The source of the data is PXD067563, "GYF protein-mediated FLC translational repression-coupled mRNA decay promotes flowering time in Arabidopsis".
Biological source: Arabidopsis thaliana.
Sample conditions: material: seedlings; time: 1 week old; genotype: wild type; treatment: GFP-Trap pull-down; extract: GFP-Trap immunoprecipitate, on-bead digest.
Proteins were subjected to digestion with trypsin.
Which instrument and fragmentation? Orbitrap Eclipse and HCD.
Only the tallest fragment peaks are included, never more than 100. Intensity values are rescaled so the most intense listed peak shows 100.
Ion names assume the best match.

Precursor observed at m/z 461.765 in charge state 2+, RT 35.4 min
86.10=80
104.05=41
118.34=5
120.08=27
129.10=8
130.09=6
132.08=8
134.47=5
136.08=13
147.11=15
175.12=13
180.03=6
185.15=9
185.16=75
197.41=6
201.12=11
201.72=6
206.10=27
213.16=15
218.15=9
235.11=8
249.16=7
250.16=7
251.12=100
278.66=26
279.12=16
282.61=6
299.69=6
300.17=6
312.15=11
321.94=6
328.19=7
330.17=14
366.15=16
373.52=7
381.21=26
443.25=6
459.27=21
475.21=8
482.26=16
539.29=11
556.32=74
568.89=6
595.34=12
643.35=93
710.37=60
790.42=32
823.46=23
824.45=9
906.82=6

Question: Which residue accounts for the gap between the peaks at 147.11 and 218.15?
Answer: With a residue mass of 71.04, alanine (A) matches the gap of 71.04.

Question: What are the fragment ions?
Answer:
147.11 y(1) +K
218.15 y(2) +A
381.21 y(3) +Y
482.26 y(4) +T
595.34 y(5) +I
710.37 y(6) +D
823.46 y(7) +L
213.16 b(2) +VL
328.19 b(3) +D
129.10 y(1)-H2O
130.09 y(1)-NH3
201.12 y(2)-NH3
185.16 a(2)
312.15 int DIT-H2O
330.17 int DIT
443.25 int LDIT
86.10 imm(L/I)
136.08 imm(Y)

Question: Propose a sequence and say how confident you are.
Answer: VLDITYAK
Confidence in the match: almost certain
Probably co-isolated: MFSPGNLR (2+, m/z 461.23): y(1) 175.12, b(2) 279.12, b(3) 366.15, y(4) 459.27, y(5) 556.32, y(6) 643.35, y(7) 790.42